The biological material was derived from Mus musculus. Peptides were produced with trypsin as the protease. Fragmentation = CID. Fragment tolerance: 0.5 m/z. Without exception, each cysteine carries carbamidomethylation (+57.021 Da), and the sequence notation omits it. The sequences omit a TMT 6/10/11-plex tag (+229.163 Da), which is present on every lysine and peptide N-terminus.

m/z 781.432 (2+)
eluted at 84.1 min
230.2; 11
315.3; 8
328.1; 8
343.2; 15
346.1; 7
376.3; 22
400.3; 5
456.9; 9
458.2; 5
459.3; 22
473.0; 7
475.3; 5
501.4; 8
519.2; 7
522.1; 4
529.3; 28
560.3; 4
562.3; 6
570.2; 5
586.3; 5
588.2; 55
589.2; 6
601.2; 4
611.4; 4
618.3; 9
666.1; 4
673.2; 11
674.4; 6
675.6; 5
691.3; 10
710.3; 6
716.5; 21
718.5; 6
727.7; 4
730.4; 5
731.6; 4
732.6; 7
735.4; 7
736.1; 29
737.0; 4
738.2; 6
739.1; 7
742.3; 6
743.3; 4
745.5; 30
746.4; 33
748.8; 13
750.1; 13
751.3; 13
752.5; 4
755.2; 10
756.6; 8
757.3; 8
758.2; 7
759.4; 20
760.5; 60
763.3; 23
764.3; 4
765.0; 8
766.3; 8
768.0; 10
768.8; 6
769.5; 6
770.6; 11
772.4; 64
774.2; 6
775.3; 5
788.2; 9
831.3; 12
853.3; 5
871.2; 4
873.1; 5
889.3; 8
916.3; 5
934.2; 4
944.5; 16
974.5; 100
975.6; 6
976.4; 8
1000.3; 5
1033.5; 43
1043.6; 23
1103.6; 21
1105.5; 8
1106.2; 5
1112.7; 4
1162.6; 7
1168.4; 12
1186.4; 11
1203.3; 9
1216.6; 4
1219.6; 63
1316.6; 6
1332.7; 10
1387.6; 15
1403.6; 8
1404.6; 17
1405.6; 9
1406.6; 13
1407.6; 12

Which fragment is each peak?
- 315.3: a1
- 343.2: b1
- 400.3: b2
- 519.2: y4
- 529.3: b3
- 586.3: b4
- 618.3: y5
- 746.4: a6
- 772.4: parent-H2O++
- 831.3: b7
- 889.3: y8
- 944.5: b8
- 976.4: y9
- 1033.5: y10
- 1043.6: b9
- 1162.6: y11
- 1219.6: y12
- 1316.6: b11
- 1387.6: b12

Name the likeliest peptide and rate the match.
1. IGEGSTGIVCLAR (prob. 0.99)

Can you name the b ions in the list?
b1, b2, b3, b4, b7, b8, b9, b11 and b12.